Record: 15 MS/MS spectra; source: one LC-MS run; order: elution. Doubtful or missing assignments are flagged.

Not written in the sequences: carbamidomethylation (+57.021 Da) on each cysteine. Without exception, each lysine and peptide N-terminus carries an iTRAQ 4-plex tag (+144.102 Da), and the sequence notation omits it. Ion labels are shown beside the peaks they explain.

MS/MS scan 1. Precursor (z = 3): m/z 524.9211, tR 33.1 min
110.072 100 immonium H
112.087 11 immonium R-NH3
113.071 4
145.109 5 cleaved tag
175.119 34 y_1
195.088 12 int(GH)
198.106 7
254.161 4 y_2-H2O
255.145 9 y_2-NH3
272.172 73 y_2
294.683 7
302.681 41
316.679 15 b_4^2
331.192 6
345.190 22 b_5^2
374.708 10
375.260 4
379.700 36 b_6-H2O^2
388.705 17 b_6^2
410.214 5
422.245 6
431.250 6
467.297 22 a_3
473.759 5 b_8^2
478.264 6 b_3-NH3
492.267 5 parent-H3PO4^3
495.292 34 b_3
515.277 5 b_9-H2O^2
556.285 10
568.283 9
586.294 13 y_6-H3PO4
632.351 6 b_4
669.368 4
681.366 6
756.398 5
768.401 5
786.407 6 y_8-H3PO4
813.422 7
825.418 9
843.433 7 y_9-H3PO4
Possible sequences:
1. RGHHGSLGTSS[Phospho]PR [0.80]
2. RGHHGSLGT[Phospho]SSPR [0.15]
Protein match: BUD13 homolog (Bud13, Q8R149)

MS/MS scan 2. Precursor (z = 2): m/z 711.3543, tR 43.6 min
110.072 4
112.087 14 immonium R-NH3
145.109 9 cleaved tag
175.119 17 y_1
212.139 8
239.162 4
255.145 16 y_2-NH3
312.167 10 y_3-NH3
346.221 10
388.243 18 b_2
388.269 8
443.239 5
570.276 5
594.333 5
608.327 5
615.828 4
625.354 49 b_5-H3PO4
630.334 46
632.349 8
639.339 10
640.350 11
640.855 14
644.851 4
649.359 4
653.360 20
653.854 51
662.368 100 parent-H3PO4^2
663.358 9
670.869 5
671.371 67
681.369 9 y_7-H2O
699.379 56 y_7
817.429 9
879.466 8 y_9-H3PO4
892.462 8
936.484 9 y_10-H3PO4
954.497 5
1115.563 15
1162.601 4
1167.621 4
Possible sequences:
1. SRGPT[Phospho]PTATGPR [0.90]
Chemical formula: C53[13C]3H97N19[15N]O21P
Protein match: MAP7 domain-containing protein 1 (Map7d1, A2AJI0)

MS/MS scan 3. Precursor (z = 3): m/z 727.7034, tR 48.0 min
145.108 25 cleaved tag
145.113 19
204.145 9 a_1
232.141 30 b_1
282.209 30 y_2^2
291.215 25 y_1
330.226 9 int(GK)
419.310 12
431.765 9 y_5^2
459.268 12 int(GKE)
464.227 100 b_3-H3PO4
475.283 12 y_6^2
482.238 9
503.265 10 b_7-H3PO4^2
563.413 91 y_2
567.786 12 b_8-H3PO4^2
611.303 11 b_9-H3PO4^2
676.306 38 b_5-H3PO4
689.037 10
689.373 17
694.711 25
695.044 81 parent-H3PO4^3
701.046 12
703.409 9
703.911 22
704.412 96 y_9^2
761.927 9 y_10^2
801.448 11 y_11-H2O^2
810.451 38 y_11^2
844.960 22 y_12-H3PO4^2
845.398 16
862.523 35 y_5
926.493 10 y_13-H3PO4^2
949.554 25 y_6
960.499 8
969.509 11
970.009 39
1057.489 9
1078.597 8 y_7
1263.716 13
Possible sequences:
1. SYS[Phospho]PDGKESPSDKK [0.99]
Chemical formula: C80[13C]12H150N21[15N]4O33P

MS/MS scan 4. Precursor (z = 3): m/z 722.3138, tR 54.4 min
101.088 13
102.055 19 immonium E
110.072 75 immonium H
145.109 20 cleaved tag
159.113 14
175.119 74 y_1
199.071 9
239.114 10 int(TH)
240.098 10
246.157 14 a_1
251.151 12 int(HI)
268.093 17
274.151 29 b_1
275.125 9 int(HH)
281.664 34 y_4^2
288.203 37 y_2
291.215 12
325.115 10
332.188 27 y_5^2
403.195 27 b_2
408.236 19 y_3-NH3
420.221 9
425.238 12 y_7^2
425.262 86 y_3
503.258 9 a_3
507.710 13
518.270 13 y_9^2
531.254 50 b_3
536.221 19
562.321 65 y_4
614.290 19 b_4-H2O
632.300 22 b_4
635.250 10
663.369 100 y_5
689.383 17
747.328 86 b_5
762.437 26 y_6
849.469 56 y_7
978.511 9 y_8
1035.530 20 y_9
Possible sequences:
1. EEQTDTS[Phospho]DGESVTHHIR [0.50]
2. EEQTDT[Phospho]SDGESVTHHIR [0.45]
Protein match: Guanine nucleotide-binding protein-like 1 (Gnl1, P36916)

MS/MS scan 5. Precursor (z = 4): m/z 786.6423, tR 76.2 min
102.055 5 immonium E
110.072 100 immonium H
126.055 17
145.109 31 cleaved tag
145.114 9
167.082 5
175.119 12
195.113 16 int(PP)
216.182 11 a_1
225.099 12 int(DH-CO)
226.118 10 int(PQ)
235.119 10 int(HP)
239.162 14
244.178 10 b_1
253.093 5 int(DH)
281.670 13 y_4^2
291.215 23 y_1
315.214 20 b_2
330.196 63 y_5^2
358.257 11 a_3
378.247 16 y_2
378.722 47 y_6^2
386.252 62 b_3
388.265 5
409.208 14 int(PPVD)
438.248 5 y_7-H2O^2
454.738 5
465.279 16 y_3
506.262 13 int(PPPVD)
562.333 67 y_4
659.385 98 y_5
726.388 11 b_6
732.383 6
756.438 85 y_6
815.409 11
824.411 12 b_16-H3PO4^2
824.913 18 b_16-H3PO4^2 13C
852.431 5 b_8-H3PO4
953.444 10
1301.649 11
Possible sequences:
1. VAAPQDGS[Phospho]PRAPETSGPPPVDHPPPSSK [0.80]
2. VAAPQDGSPRAPETS[Phospho]GPPPVDHPPPSSK [0.05]
Protein match: Steroid receptor RNA activator 1 (Sra1, Q80VJ2)

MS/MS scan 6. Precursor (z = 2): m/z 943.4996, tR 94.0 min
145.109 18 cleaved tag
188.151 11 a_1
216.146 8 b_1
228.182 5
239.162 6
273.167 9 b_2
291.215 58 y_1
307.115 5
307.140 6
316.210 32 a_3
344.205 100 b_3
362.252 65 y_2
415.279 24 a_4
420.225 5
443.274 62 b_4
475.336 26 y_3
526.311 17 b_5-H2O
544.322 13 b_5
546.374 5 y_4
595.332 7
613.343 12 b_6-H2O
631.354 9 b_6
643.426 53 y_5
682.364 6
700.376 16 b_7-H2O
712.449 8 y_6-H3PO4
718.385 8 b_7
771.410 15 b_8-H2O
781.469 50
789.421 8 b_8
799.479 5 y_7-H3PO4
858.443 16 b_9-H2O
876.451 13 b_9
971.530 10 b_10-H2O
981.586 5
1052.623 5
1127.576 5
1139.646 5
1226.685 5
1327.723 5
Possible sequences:
1. AGAVTSSASLSS[Phospho]PALAK [0.90]
2. AGAVTSSASLS[Phospho]SPALAK [0.05]
Chemical formula: C72[13C]6H137N20[15N]2O29P
Protein match: Treacle protein (Tcof1, O08784)

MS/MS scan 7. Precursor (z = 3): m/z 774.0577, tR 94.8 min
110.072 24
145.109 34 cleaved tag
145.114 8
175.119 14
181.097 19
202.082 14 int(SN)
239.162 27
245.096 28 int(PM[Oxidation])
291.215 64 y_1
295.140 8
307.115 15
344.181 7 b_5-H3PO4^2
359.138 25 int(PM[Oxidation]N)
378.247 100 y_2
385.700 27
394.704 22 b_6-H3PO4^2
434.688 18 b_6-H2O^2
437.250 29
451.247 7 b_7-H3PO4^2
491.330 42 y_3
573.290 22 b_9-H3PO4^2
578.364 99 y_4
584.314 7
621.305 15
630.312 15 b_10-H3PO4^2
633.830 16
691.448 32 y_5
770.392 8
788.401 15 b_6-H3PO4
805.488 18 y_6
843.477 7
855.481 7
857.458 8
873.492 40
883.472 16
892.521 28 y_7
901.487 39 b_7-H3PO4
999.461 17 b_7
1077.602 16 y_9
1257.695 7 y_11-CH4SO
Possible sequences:
1. T[Phospho]SSRETIPM[Oxidation]NASNLSLSK [0.35]
2. TS[Phospho]SRETIPM[Oxidation]NASNLSLSK [0.30]
3. TSS[Phospho]RETIPM[Oxidation]NASNLSLSK [0.25]
Protein match: Tumor necrosis factor receptor superfamily member 6 (Fas, P25446)

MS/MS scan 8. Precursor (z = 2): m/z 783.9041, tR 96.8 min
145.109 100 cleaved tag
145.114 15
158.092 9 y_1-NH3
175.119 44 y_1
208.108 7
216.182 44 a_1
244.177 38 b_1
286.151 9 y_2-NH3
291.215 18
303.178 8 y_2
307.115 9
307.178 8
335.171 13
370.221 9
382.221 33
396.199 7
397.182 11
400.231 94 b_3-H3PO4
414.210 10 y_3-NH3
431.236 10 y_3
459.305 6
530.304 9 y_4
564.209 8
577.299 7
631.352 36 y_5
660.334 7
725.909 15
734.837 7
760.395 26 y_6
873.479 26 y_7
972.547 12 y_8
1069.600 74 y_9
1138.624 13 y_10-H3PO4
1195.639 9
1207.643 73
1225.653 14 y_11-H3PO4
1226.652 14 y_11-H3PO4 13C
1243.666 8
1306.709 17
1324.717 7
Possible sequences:
1. VSS[Phospho]PVLETVQQR [0.98]
Chemical formula: C61[13C]3H112N18[15N]O24P
Protein match: Serine/arginine repetitive matrix protein 2 (Srrm2, Q8BTI8)

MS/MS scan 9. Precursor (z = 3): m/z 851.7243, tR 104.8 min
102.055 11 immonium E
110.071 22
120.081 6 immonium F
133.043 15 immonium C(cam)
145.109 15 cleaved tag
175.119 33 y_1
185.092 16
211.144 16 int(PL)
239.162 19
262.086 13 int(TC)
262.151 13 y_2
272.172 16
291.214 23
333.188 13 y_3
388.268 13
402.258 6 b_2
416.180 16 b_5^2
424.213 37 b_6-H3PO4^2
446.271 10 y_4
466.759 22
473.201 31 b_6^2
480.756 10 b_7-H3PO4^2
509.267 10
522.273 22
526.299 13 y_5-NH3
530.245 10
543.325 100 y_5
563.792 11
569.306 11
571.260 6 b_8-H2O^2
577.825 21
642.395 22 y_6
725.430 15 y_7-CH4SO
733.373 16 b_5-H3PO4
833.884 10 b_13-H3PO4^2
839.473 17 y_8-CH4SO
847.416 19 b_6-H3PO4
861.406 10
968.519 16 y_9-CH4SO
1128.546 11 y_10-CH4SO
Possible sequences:
1. TRS[Phospho]FDNLTTTCENM[Oxidation]VPLASR [0.95]
2. T[Phospho]RSFDNLTTTCENM[Oxidation]VPLASR [0.05]
Chemical formula: C99[13C]3H170N30[15N]O39PS2
Protein match: Phosphatidylinositol-3,5-bisphosphate 3-phosphatase MTMR3 (Mtmr3, Q8K296)

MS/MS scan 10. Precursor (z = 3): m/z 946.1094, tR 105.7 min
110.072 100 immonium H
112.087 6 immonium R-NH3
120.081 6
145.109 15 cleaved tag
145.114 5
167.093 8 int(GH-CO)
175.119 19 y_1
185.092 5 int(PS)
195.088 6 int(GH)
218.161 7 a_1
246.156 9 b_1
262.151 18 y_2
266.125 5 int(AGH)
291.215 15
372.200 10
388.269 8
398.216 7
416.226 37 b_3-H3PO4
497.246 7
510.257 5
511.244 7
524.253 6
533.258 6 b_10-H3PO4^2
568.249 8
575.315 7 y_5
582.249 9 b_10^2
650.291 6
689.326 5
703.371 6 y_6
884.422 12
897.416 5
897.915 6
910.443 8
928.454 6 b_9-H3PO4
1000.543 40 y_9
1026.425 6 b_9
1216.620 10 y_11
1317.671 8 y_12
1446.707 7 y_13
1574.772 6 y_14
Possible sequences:
1. TTS[Phospho]PATDAGHVQETSEPSLQALESR [0.80]
2. TT[Phospho]SPATDAGHVQETSEPSLQALESR [0.10]
3. TTSPAT[Phospho]DAGHVQETSEPSLQALESR [0.05]
Protein match: Aminoacyl tRNA synthase complex-interacting multifunctional protein 2 (Aimp2, Q8R010)

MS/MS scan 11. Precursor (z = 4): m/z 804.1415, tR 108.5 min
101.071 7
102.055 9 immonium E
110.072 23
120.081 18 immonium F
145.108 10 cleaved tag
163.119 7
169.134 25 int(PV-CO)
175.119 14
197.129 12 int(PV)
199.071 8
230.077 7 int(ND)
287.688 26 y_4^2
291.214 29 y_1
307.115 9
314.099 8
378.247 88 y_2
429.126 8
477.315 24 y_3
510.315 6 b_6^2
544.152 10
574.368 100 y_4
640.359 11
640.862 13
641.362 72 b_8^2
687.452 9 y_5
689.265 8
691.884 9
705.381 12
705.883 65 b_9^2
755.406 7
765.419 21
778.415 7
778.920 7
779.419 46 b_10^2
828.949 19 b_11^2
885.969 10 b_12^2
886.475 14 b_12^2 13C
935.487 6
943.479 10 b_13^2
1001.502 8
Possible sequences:
1. SKKGGEFDEFVNDDT[Phospho]DDDLPVSK [0.99]
Chemical formula: C125[13C]12H214N31[15N]4O51P
Protein match: RNA polymerase-associated protein CTR9 homolog (Ctr9, Q62018)

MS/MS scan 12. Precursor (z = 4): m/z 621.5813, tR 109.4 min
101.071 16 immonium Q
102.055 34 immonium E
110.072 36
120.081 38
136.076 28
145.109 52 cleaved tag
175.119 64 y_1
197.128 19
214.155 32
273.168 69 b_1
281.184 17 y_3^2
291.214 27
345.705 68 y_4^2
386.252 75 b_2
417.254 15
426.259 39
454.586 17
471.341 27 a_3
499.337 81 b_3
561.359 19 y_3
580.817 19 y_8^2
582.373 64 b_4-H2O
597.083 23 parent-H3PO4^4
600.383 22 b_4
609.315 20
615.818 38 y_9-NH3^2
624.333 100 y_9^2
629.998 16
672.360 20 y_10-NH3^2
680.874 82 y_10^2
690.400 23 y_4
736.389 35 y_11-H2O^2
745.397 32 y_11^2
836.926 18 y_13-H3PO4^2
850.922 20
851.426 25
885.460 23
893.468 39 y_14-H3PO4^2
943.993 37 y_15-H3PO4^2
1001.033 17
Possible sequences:
1. QLLTLS[Phospho]NELSQARDENKR [0.90]
Chemical formula: C95[13C]6H176N31[15N]2O37P
Protein match: Ezrin (Ezr, P26040)

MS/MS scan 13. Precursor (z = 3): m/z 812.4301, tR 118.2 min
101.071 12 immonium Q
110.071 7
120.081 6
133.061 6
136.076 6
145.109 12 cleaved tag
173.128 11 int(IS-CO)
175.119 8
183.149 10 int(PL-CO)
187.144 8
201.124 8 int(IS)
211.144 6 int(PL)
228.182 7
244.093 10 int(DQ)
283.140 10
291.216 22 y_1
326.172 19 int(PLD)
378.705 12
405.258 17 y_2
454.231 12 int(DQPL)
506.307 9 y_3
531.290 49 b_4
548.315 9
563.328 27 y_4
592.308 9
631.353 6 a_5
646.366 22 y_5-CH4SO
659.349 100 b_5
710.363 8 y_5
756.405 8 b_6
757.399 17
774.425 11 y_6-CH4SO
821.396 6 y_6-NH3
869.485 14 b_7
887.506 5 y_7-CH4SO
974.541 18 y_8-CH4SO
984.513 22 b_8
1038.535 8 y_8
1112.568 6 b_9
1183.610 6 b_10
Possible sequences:
1. LGTDQPLDQATISLQM[Oxidation]GTNK [0.99]
Chemical formula: C97[13C]6H175N27[15N]2O36S
Protein match: Calponin-1 (Cnn1, Q08091)

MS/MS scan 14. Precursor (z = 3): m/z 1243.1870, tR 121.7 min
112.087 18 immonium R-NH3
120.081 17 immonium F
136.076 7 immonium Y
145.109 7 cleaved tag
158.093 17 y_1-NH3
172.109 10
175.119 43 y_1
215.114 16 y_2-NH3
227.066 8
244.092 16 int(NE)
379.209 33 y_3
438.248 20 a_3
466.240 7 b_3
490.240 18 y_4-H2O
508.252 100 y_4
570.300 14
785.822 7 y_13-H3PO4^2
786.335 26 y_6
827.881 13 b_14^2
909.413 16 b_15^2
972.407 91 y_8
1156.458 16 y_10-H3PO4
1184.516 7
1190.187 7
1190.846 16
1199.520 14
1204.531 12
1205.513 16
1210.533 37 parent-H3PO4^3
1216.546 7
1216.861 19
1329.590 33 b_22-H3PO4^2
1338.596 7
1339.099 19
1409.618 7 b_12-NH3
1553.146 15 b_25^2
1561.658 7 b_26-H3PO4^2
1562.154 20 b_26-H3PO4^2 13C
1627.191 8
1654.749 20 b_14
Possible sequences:
1. TGYGGGFNERENVEYIEREES[Phospho]DGEYDEFGR [0.90]
Chemical formula: C153[13C]3H224N42[15N]O62P
Protein match: Zinc finger Ran-binding domain-containing protein 2 (Zranb2, Q9R020)

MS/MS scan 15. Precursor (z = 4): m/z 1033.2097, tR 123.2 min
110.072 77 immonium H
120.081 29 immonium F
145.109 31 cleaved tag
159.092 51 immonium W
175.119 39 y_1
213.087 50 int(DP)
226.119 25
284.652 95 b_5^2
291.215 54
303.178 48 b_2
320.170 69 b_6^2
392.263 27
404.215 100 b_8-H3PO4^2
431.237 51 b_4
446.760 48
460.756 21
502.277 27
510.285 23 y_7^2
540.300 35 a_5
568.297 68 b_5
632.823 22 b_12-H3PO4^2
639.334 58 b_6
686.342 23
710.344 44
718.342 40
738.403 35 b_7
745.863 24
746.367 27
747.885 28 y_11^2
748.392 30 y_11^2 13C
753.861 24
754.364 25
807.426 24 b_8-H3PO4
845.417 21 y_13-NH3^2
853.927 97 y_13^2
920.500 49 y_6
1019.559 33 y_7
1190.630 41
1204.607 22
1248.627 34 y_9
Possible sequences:
1. ASAGHAVS[Phospho]ITQDDGGADDWETDPDFVNDVSEKEQR [0.85]
Chemical formula: C164[13C]6H258N47[15N]2O69P
Protein match: Src substrate cortactin (Cttn, Q60598)

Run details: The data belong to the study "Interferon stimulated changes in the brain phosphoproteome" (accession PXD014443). Species sampled: Mus musculus. Proteolysis was carried out with trypsin. Which instrument? Q Exactive.